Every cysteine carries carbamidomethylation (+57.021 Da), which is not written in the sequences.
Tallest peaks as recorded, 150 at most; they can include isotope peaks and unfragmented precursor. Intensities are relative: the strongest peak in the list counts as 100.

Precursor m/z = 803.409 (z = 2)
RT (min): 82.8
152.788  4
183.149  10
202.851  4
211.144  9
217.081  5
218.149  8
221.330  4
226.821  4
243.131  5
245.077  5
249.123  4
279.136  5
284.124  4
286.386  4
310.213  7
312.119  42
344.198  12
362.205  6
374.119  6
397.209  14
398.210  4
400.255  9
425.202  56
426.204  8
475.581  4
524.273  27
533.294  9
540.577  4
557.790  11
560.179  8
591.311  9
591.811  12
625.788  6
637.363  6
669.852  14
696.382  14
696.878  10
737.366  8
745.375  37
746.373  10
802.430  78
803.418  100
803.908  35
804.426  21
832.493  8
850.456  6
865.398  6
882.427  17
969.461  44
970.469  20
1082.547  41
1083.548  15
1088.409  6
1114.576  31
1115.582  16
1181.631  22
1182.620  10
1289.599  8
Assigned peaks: 218.149 = y2; 533.294 = y5; 745.375 = y7; 882.427 = y8; 969.461 = y9; 1082.547 = y10; 1181.631 = y11; 591.311 = y11^2; 696.382 = y13^2; 312.119 = b3; 425.202 = b4; 524.273 = b5; 637.363 = b6; 1289.599 = b12; 865.398 = y8-17; 284.124 = a3; 397.209 = a4; 183.149 = PI-28 internal; 211.144 = PI internal; 217.081 = SE internal; 310.213 = PIV internal; 398.210 = a4 isotope; 426.204 = b4 isotope; 591.811 = y11^2 isotope; 696.878 = y13^2 isotope; 746.373 = y7 isotope; 970.469 = y9 isotope; 1083.548 = y10 isotope
Candidate: (+27.99)-GEPIVISHPDSEVAK
How sure: fairly confident
Explained intensity: 52% | Backbone bonds with an ion: 10 of 14 | From protein: Iron-sulfur cluster carrier protein (mrp, O66946) | Position in protein: 332-346 | Observed mass: 1604.803 Da | Residues the ladder does not order: G1-E2, P9-D10, S11-E12, A14-K15

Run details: The sample derives from Aquifex aeolicus. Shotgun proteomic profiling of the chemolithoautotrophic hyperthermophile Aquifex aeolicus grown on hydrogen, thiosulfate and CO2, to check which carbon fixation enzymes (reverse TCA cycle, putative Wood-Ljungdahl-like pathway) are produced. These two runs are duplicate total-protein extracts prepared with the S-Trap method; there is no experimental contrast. Experimental condition: strain: VF5; material: cells; medium: SME mineral medium with thiosulfate under H2/CO2; time: late exponential phase; extract: total protein extract (5% SDS), S-Trap digestion. The digestion used trypsin. Acquisition details: instrument Q Exactive, fragmentation HCD.